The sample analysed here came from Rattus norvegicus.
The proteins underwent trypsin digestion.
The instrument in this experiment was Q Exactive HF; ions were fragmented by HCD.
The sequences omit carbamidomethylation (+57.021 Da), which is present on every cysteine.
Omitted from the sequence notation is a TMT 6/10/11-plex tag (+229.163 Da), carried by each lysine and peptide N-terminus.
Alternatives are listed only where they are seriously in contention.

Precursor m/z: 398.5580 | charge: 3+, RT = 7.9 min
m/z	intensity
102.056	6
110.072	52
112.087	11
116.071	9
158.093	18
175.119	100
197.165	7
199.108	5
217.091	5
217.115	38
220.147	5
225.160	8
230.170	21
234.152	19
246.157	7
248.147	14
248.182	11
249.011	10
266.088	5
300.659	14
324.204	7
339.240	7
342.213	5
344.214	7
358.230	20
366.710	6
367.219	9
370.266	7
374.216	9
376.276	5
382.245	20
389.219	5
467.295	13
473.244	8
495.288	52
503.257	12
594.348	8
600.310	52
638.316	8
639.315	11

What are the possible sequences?
QHVPEAQR - 0.99

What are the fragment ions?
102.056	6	immonium E
110.072	52	immonium H
112.087	11	immonium R-NH3
116.071	9	unknown
158.093	18	y1-NH3
175.119	100	y1
197.165	7	unknown
199.108	5	unknown
217.091	5	unknown
217.115	38	unknown
220.147	5	unknown
225.160	8	unknown
230.170	21	whole tag
234.152	19	unknown
246.157	7	unknown
248.147	14	b2^2
248.182	11	unknown
249.011	10	unknown
266.088	5	unknown
300.659	14	y5^2
324.204	7	unknown
339.240	7	unknown
342.213	5	unknown
344.214	7	unknown
358.230	20	b1
366.710	6	unknown
367.219	9	unknown
370.266	7	unknown
374.216	9	y3
376.276	5	unknown
382.245	20	unknown
389.219	5	unknown
467.295	13	a2
473.244	8	unknown
495.288	52	b2
503.257	12	y4
594.348	8	unknown
600.310	52	y5
638.316	8	unknown
639.315	11	unknown

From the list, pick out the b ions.
b1 and b2.

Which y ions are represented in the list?
y1, y3, y4 and y5.

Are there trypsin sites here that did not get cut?
None.